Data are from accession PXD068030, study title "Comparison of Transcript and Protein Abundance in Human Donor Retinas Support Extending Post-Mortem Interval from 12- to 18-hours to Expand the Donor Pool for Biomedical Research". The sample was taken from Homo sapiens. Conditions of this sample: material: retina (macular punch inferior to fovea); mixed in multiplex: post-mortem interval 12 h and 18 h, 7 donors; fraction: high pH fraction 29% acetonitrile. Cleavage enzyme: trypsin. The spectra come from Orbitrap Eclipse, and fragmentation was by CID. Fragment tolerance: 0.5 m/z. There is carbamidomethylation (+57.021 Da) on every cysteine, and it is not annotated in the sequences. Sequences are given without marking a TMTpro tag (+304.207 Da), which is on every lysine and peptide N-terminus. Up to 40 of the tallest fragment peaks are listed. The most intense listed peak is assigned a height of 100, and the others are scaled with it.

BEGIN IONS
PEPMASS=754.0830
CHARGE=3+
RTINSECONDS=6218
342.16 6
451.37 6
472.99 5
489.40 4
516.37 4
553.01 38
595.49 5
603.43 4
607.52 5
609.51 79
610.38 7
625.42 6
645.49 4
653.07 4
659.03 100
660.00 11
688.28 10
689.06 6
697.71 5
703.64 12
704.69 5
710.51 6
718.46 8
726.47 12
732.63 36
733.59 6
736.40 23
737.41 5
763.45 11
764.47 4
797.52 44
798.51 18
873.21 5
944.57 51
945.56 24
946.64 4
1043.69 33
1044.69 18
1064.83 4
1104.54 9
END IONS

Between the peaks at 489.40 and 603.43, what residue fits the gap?
The spacing comes out at 114.03. That corresponds to asparagine (N), residue mass 114.04.

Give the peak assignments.
- y4, 516.37
- y7 +PAL, 797.52
- y8 +F, 944.57
- y8(2+), 472.99
- b2 +AI, 489.40
- b3 +N, 603.43
- b4 +C, 763.45
- b7 +PED, 1104.54
- b7(2+), 553.01
- b8(2+) +I, 609.51
- b9(2+) +V, 659.03
- b10(2+) +F, 732.63
- b13(2+) +PAL, 873.21
- y9 or b16(2+), 1043.69
- b4 13C, 764.47
- y7 13C, 798.51
- y8 13C, 945.56

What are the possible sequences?
AINCPEDIVFPALDILR (prob. 99%)

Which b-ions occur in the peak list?
b2, b3, b4, b7, b8, b9, b10 and b13.

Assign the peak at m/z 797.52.
At m/z 797.52: y7, corresponding to the last 7 residues (PALDILR), charge 1+.

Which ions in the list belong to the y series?
y4, y7 and y8.